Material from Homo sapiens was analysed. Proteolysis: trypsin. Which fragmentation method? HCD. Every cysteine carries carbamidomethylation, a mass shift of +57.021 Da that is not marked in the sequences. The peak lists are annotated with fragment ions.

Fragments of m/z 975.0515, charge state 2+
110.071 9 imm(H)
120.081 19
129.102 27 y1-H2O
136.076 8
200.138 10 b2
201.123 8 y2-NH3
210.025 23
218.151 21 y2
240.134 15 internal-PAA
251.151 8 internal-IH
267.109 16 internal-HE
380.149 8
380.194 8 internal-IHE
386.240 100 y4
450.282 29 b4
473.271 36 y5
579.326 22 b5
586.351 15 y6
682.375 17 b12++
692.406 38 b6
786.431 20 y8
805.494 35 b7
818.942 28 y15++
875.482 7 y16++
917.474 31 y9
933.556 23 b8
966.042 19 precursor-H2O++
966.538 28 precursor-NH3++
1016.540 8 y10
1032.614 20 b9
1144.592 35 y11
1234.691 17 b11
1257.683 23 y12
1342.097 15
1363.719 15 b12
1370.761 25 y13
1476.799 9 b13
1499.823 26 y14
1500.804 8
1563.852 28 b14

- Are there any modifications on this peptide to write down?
  No modification to report.

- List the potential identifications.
  KAIHELIQVMAELSPAAK
Confidence in the match: secure, 99%

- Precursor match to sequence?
  Calculated m/z: 975.0481; error: +3.5 ppm.